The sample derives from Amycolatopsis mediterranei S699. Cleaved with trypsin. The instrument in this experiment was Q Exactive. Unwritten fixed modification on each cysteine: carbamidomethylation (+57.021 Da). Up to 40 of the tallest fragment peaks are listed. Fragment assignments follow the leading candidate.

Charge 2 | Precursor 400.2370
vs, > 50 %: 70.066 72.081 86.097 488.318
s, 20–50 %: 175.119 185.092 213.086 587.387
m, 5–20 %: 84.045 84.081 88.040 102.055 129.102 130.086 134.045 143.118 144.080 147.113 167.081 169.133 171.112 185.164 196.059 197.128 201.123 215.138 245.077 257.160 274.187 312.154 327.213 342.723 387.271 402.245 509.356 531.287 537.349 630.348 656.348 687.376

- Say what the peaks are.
  y1 175.119, y2 274.187, y3 387.271, y4 488.318, y5 587.387, y6 2+ 342.723, b2 213.086, b3 312.154, y2-NH3 257.160, a1 88.040, a2 185.092, int. PV-CO 169.133, int. PV 197.128, int. VT 201.123, int. TL 215.138, imm. P 70.066, imm. V 72.081, imm. L/I 86.097

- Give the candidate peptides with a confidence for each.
  DPVTLVR
Confidence: 99%
Could also be: none in contention

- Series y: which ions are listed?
  y1, y2, y3, y4, y5 and y6.

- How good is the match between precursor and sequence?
  The expected m/z is 400.2373, making the error -0.6 ppm.

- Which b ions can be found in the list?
  b2 and b3.